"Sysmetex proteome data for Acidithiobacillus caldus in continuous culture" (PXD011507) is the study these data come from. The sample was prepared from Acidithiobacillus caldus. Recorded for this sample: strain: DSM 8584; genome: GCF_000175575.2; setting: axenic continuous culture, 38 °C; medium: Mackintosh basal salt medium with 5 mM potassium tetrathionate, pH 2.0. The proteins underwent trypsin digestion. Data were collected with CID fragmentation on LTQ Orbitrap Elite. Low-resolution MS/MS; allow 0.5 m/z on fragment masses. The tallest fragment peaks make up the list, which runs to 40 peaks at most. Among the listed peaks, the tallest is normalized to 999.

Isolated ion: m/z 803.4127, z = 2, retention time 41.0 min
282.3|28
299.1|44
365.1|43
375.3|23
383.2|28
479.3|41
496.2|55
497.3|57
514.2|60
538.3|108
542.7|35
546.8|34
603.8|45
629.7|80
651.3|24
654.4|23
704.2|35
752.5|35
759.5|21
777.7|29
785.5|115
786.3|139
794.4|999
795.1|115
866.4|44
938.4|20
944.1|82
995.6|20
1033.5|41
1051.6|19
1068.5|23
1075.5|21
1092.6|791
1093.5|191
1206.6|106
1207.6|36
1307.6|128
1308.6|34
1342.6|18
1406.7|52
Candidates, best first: {"QAVTNPENTIYEVK": 0.99}
PTMs: none | Elemental formula: C70H112N18O25 | Calculated mass: 1604.8046 Da | Share of listed intensity explained: 80% | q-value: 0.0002 | Taxon: Acidithiobacillus caldus | Order taken from the database: Q1-A2, E12-K14
Fragment ions:
mz,ion
282.3,b3-NH3+
299.1,b3+
375.3,y3+
383.2,b4-NH3+
496.2,b5-H2O+
497.3,b5-NH3+
514.2,b5+
538.3,y4+
546.8,y9++
603.8,y10++
651.3,y5+
654.4,y11++
752.5,y6+
794.4,prec-H2O++
866.4,y7+
938.4,b9-NH3+
995.6,y8+
1051.6,b10-NH3+
1068.5,b10+
1075.5,y9-NH3+
1092.6,y9+
1093.5,y9+ isotope
1206.6,y10+
1207.6,y10+ isotope
1307.6,y11+
1308.6,y11+ isotope
1342.6,b12-H2O+
1406.7,y12+